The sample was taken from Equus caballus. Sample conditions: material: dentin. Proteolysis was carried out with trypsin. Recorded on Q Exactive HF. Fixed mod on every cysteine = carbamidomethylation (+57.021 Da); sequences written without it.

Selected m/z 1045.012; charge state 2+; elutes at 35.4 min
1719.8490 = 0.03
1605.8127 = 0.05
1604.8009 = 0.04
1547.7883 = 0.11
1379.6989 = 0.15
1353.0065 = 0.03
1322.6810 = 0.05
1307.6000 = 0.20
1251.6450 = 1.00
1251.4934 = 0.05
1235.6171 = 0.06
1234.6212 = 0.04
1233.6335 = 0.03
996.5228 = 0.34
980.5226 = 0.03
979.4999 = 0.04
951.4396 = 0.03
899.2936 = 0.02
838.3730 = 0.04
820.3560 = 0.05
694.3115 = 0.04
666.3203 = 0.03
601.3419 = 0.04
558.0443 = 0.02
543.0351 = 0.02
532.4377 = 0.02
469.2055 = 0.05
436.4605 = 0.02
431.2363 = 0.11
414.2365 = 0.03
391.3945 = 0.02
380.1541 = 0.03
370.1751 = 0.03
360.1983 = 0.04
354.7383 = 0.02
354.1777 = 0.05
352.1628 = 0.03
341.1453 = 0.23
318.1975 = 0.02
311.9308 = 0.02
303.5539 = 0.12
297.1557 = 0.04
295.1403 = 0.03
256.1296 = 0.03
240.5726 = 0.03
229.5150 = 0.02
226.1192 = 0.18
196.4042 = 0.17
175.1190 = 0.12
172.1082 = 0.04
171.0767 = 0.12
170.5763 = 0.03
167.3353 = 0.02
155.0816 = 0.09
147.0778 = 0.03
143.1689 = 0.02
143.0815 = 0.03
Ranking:
* GSPGADGPAGAPGTP(ox)GPQGIAGQR (prob. 35%)
Measured neutral mass: 2088.009 Da
Assigned peaks: 175.1190 is y1; 360.1983 is y3; 431.2363 is y4; 601.3419 is y6; 996.5228 is y10; 1251.6450 is y13; 1322.6810 is y14; 1379.6989 is y15; 1547.7883 is y17; 1604.8009 is y18; 1719.8490 is y19; 370.1751 is b5; 838.3730 is b11; 979.4999 is y10-NH3; 1233.6335 is y13-H2O; 1234.6212 is y13-NH3; 352.1628 is b5-H2O; 820.3560 is b11-H2O; 143.0815 is internal P(ox)G-CO; 155.0816 is internal PG; 171.0767 is internal P(ox)G; 226.1192 is internal PQ; 256.1296 is internal PGT; 297.1557 is internal PAGA; 341.1453 is internal PGAD; 1235.6171 is y13-NH3 M+1; 1605.8127 is y18 M+1